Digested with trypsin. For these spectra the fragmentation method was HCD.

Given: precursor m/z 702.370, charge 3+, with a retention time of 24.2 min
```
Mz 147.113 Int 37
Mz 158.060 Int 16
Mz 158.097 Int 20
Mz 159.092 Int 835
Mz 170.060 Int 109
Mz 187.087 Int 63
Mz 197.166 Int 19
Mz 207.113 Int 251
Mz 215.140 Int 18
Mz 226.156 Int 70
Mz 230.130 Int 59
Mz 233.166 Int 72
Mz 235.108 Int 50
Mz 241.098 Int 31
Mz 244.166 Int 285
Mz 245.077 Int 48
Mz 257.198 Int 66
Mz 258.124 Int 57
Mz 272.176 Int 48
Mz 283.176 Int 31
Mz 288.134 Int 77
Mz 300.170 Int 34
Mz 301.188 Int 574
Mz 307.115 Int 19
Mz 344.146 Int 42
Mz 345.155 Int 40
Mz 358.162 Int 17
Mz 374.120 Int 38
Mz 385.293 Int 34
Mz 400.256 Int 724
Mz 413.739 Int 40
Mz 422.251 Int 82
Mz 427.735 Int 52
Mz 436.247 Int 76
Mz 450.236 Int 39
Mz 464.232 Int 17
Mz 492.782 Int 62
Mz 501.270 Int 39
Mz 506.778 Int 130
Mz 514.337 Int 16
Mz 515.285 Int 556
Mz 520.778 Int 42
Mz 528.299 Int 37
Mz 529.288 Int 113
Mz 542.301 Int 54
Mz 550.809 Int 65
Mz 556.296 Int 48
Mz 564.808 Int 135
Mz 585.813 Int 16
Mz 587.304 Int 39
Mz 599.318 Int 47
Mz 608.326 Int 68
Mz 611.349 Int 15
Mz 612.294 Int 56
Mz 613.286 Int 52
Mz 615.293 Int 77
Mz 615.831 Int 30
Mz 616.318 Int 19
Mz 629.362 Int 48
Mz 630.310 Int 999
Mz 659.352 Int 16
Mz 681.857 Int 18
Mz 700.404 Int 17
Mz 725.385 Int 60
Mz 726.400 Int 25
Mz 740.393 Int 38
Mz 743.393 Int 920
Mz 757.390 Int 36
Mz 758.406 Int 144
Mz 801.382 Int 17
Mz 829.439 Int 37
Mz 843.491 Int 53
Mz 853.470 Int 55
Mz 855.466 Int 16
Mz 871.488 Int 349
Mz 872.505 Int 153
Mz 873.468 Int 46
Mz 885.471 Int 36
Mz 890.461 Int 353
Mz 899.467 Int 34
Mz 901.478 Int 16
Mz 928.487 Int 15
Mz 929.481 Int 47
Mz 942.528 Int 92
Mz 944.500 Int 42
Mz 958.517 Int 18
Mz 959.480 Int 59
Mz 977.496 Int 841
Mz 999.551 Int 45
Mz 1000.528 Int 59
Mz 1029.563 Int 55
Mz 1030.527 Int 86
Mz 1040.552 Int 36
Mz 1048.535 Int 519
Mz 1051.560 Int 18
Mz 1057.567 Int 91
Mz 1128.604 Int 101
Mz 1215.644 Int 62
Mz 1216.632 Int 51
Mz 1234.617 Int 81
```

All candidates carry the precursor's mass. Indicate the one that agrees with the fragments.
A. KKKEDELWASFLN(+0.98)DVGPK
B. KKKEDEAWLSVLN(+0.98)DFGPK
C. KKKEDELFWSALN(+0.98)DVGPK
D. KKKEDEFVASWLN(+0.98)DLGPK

The answer is A, KKKEDELWASFLN(+0.98)DVGPK. How many b and y ions match? 25 for A, 15 for B, 17 for C and 10 for D.

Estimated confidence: firm
Assignments: y6 = 630.310, y7 = 743.393, y9 = 977.496, imm. W = 159.092, y4 = 400.256, y3 = 301.188, y5 = 515.285, y10 = 1048.535, y8 = 890.461, b7 = 871.488, y2 = 244.166, int(SF-CO) = 207.113, b6 = 758.406, b9^2 = 564.808, b8^2 = 529.288, b9 = 1128.604, b8 = 1057.567, y10-H2O = 1030.527, y11 = 1234.617, b7^2 = 436.247, y2-H2O = 226.156, b10^2 = 608.326, b2 = 257.198, b10 = 1215.644, y7-H2O = 725.385, y9-H2O = 959.480, int(WA-CO) = 230.130, int(WA) = 258.124, y6-H2O = 612.294, a7 = 843.491, b7-NH3^2 = 427.735, y6-NH3 = 613.286, int(SF) = 235.108, int(LW-CO) = 272.176, int(ED) = 245.077, b9-NH3^2 = 556.296, b5 = 629.362, b10-H2O^2 = 599.318, int(LN(+0.98)D) = 344.146, b8-NH3^2 = 520.778, int(WAS) = 345.155, int(KKED) = 501.270, int(EDE) = 374.120, b6-H2O = 740.393, y1 = 147.113, b8-NH3 = 1040.552, int(LW) = 300.170, b3 = 385.293, y3-H2O = 283.176, b11^2 = 681.857, int(DEL) = 358.162, b4 = 514.337, b5-H2O = 611.349